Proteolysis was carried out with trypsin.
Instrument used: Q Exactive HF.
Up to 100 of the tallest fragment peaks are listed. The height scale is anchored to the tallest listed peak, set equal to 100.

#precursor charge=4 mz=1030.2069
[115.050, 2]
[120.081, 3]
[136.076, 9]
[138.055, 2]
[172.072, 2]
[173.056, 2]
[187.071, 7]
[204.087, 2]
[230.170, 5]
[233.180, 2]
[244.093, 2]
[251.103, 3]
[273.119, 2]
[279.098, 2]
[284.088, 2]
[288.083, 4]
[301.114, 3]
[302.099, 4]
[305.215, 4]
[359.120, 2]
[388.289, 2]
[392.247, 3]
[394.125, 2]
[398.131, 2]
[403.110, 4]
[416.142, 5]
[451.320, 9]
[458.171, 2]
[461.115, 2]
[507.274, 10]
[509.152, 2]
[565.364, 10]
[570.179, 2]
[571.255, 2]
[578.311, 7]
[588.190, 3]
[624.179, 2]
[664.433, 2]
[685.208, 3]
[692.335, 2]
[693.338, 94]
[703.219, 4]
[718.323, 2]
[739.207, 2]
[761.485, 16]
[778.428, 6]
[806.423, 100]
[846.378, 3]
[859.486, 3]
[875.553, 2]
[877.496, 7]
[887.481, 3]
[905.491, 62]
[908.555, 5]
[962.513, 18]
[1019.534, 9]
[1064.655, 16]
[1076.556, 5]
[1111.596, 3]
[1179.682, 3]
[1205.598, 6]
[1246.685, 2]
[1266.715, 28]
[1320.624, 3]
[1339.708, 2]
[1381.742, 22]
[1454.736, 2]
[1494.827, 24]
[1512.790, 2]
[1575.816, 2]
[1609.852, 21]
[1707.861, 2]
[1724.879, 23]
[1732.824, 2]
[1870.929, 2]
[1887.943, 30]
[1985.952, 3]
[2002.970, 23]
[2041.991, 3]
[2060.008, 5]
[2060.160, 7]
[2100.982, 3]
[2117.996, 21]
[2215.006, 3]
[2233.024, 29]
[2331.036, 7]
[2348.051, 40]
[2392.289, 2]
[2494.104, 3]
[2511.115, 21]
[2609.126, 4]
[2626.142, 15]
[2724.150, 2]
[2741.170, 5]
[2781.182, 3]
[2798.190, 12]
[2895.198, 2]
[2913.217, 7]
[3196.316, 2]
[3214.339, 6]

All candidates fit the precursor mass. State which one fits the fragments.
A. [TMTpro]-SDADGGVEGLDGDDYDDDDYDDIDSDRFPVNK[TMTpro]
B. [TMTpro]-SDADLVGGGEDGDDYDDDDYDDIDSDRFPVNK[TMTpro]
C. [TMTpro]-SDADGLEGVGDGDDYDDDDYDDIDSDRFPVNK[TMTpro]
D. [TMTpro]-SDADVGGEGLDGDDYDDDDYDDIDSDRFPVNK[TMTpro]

The answer is B. The counts of b and y ions that match are 28 for A, 33 for B, 28 for C and 28 for D.

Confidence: 0.99
Annotation:
115.05: int. GG
120.08: Imm-F
136.08: Imm-Y
172.07: int. GGG
173.06: int. DG
187.07: int. DA
244.09: int. GGE
251.10: int. DY-CO
279.10: int. DY
288.08: int. DGD
301.11: int. GGGE
302.10: int. DAD
305.22: intact tag
359.12: int. GGED
392.25: b_1
394.13: int. DDY
403.11: int. DGDD
451.32: y_1
461.12: int. DDDD
507.27: b_2
509.15: int. DDYD
565.36: y_2
578.31: b_3
664.43: y_3
693.34: b_4
761.49: y_4
778.43: a_5
806.42: b_5
877.50: a_6
887.48: b_6-H2O
905.49: b_6
908.56: y_5
962.51: b_7
1019.53: b_8
1064.66: y_6
1076.56: b_9
1179.68: y_7
1205.60: b_10
1266.72: y_8
1320.62: b_11
1381.74: y_9
1494.83: y_10
1609.85: y_11
1707.86: y_12-NH3
1724.88: y_12
1870.93: y_13-NH3
1887.94: y_13
1985.95: y_14-NH3
2002.97: y_14
2100.98: y_15-NH3
2118.00: y_15
2215.01: y_16-H2O
2233.02: y_16
2331.04: y_17-NH3
2348.05: y_17
2494.10: y_18-NH3
2511.12: y_18
2609.13: y_19-NH3
2626.14: y_19
2724.15: y_20-NH3
2741.17: y_20
2781.18: y_21-NH3
2798.19: y_21
2895.20: y_22-H2O
2913.22: y_22
3196.32: y_26-NH3